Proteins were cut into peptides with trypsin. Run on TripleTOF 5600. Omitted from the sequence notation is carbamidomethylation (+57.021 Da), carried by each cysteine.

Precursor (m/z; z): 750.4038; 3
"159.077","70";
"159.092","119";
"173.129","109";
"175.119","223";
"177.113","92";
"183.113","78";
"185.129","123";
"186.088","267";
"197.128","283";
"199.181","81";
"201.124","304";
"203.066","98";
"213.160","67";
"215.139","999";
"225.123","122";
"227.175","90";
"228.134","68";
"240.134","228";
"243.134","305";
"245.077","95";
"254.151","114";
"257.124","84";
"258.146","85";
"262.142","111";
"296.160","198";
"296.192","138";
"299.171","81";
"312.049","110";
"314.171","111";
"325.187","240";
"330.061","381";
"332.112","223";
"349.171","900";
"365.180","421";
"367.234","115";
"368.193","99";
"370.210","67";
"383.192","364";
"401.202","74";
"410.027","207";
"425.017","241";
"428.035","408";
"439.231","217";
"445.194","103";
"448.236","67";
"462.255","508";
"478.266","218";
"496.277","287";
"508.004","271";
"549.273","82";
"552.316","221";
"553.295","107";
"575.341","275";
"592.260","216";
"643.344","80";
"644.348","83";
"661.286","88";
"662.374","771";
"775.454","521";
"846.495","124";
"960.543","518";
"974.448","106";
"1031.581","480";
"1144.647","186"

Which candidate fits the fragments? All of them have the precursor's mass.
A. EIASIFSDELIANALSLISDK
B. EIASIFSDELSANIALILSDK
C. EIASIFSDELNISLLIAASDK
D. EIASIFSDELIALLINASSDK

The answer is A, EIASIFSDELIANALSLISDK. b and y ions matched: 13 for A, 8 for B, 6 for C and 8 for D.

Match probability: 0.99
Ion assignments:
  159.077 internal AS
  173.129 internal SI-CO
  183.113 internal SI-H2O
  185.129 internal IA
  186.088 internal AN
  199.181 internal LI-CO
  201.124 internal SI
  203.066 internal SD
  215.139 a2
  225.123 b2-H2O
  227.175 internal LI
  243.134 b2
  245.077 internal DE
  257.124 internal ANA
  262.142 y2
  296.160 b3-H2O
  299.171 internal IAN
  314.171 b3
  332.112 internal SDE
  349.171 y3
  370.210 internal IANA
  383.192 b4-H2O
  401.202 b4
  445.194 internal SDEL
  462.255 y4
  496.277 b5-H2O
  575.341 y5
  643.344 b6-H2O
  662.374 y6
  775.454 y7
  846.495 y8
  960.543 y9
  974.448 b9-H2O
  1031.581 y10
  1144.647 y11